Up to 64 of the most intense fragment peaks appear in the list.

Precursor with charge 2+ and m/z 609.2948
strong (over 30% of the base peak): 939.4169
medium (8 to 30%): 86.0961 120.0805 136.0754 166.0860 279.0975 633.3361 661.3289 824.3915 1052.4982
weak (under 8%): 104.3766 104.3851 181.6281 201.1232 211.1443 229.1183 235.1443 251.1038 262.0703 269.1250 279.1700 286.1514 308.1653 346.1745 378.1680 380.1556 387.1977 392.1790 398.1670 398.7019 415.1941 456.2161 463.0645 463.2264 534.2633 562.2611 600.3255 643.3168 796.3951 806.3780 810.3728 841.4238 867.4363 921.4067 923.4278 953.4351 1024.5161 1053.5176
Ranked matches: {"EREFVYDLF": "firm"}
Theoretical neutral mass: 1216.5764 Da
Precursor mass error: -1.1 ppm
Intensity explained: 89%
Source protein: NAD(P)H-quinone oxidoreductase subunit H, chloroplastic (ndhH, P56753)
Position in protein: 137-145
Cleavage: one end was not made by the enzyme
Peaks accounted for:
- 166.0860: y1 +F
- 279.1700: y2 +L
- 286.1514: b2 +ER
- 415.1941: b3 +E
- 562.2611: b4 +F
- 661.3289: b5 +V
- 824.3915: b6 +Y
- 939.4169: b7 +D
- 1052.4982: b8 +L
- 269.1250: b2-17
- 398.1670: b3-17
- 643.3168: b5-18
- 806.3780: b6-18
- 921.4067: b7-18
- 387.1977: a3
- 534.2633: a4
- 633.3361: a5
- 796.3951: a6
- 201.1232: internal DL-28
- 229.1183: internal DL
- 251.1038: internal YD-28
- 279.0975: internal YD
- 378.1680: internal VYD
- 392.1790: internal YDL
- 86.0961: imm L/I
- 120.0805: imm F
- 136.0754: imm Y

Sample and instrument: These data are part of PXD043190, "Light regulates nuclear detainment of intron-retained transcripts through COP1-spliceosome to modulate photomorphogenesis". Biological source: Arabidopsis thaliana. Sample details: genotype: DCS2 overexpression (YFP tag); treatment: immunoprecipitation bait DCS2 (YFP tag). Proteolysis was carried out with trypsin. Instrument: Orbitrap Fusion (fragmentation by HCD).